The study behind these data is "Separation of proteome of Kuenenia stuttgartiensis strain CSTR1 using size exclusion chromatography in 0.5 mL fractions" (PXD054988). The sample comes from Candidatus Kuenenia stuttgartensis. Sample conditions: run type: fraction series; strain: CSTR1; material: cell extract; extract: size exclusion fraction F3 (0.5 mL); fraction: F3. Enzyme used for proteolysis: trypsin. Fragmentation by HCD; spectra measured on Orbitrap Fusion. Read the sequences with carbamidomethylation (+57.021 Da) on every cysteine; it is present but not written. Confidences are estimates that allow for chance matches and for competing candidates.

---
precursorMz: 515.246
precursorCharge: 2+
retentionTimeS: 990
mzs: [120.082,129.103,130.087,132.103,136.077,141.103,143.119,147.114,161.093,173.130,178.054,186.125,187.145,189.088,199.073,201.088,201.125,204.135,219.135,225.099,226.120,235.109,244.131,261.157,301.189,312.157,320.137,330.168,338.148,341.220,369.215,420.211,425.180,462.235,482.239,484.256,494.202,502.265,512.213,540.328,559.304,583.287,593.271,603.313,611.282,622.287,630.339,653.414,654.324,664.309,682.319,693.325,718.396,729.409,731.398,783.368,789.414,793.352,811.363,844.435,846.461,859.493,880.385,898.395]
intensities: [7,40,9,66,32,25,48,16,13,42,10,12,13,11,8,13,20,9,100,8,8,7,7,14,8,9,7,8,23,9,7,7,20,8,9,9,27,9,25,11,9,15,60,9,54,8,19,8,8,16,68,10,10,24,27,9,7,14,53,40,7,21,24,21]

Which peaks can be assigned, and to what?
y2 219.135, b7 682.319, y1 132.103, b6-18 593.271, b6 611.282, b8 811.363, b5-18 494.202, b5 512.213, b9-18 880.385, b3 338.148, b9 898.395, y2-18 201.125, b4 425.180, b7-18 664.309, a6 583.287, b8-18 793.352, b2 201.088, a8 783.368, int. HS 225.099, a7 654.324, y3-18 330.168, b3-18 320.137

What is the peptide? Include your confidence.
AEHSSVAESI
Confidence: confident, 99%

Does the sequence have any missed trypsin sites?
The peptide contains none.

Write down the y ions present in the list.
y1 and y2.

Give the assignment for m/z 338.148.
mz=338.148; ion=b3; description=the first 3 residues (AEH), charge 1+